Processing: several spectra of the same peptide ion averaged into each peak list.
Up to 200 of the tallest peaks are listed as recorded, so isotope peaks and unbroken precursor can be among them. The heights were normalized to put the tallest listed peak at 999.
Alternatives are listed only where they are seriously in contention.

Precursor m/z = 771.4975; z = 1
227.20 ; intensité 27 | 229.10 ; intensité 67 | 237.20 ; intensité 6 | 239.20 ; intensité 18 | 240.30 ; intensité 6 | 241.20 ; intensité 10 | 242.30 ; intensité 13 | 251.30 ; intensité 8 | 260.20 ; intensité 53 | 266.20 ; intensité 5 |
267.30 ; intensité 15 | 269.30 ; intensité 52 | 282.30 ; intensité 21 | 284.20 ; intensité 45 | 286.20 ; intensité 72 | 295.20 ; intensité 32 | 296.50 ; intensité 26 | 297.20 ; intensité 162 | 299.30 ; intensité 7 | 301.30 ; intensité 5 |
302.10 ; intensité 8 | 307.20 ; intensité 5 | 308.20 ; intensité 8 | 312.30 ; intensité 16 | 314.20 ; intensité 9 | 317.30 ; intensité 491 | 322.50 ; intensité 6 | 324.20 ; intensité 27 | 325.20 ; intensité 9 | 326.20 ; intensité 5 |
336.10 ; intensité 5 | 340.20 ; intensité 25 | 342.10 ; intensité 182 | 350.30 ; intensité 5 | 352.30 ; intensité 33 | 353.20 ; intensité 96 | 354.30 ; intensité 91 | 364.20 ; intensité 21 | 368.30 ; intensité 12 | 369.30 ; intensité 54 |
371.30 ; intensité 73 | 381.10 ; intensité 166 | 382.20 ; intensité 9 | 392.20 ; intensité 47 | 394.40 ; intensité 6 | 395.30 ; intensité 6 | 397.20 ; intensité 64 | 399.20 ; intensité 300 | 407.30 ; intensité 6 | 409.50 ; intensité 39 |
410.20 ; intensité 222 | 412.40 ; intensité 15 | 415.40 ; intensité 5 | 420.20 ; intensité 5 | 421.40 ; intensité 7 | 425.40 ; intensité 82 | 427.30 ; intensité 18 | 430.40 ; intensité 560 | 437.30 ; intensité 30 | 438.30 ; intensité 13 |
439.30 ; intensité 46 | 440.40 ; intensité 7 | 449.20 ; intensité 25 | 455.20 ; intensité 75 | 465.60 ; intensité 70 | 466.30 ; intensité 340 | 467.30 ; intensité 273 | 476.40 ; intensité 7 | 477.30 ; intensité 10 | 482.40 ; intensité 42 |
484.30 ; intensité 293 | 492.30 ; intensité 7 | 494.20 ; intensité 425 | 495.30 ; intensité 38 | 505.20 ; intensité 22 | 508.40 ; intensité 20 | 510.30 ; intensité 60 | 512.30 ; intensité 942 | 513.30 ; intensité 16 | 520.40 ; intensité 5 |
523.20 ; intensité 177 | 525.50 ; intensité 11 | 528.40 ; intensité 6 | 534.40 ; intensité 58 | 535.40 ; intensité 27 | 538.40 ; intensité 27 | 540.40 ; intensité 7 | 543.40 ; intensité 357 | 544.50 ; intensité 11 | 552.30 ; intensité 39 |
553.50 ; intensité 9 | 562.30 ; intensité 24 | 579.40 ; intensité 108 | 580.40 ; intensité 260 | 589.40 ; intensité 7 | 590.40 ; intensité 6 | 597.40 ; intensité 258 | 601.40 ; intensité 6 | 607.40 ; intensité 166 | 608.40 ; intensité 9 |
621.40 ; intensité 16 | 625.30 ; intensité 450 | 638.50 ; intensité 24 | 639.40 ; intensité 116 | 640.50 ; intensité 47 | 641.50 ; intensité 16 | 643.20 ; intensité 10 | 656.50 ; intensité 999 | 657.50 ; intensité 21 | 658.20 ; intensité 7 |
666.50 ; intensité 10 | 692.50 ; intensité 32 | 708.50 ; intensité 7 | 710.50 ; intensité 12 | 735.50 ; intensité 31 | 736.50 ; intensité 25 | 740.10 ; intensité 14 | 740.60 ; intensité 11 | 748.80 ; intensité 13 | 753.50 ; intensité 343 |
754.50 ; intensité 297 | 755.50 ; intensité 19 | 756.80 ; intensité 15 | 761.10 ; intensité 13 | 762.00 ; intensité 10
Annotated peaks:
- 317.30: y3
- 342.10: b3
- 430.40: y4
- 484.30: a5
- 494.20: b5-H2O
- 495.30: b5-H2O isotope
- 512.30: b5
- 513.30: b5 isotope
- 543.40: y5
- 544.50: y5 isotope
- 597.40: a6
- 607.40: b6-H2O
- 608.40: b6-H2O isotope
- 625.30: b6
- 656.50: y6
- 657.50: y6 isotope
- 753.50: prec-H2O
Peptide matches:
1. DLLLGLK	0.99
Formula: C36H66N8O10; Calculated mass: 770.4902 Da; Intensity explained: 54%

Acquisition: The sample material stems from Gallus gallus. Fragmentation was carried out by CID. Low-resolution MS/MS; allow 0.5 m/z on fragment masses.